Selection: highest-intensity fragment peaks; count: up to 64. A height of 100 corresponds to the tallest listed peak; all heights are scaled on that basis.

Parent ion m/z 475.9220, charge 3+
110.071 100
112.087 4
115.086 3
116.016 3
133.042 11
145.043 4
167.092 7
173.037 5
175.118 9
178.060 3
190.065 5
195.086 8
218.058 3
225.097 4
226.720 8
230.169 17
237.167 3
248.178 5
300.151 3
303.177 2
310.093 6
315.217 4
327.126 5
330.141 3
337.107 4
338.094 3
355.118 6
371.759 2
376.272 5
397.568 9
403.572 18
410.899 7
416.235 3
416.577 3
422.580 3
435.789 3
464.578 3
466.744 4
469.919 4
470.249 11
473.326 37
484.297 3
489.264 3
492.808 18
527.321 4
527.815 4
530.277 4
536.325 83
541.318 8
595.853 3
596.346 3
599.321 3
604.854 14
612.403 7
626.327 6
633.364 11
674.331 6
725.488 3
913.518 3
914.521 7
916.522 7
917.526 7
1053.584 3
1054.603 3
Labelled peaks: y1 +K(tmt) = 376.272; y2 +P = 473.326; y2(2+) = 237.167; y3(2+) +R = 315.217; y4(2+) +L = 371.759; y5(2+) +Q = 435.789; y6(2+) +N = 492.808; y7(2+) +S = 536.325; y8(2+) +H = 604.854; y8(3+) = 403.572; y9(2+) +G = 633.364; y9(3+) = 422.580; b2 +C(cam)G = 218.058; b3 +H = 355.118; b3(2+) = 178.060; y3-NH3 = 612.403; y4-NH3 = 725.488; y6-NH3(2+) = 484.297; y7-H2O(2+) = 527.321; y7-NH3(2+) = 527.815; y8-H2O(2+) = 595.853; y8-NH3(2+) = 596.346; b3-H2O = 337.107; a1 = 133.042; a2 = 190.065; a3 = 327.126; parent-H2O(3+) = 469.919; parent-NH3(3+) = 470.249; int GH-CO = 167.092; int GH = 195.086; int HS = 225.097; int SNQ = 330.141; immonium H = 110.071; immonium R-NH3 = 112.087; tag ion = 230.169
Leading candidate: C(cam)GHSNQLRPK(tmt)
Conf.: very strong, 99%
Mods: carbamidomethylation on C1 and a TMT 6/10/11-plex tag on K10
Elemental formula: C56[13C]4H101N20[15N]O17S
Bond coverage: 9 of 9
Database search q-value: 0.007

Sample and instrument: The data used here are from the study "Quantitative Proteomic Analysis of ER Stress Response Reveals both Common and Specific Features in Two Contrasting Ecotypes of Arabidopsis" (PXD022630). Derived from Arabidopsis thaliana. Experimental condition: material: whole seedlings. The digestion used trypsin. How were the spectra acquired? On Q Exactive, using HCD.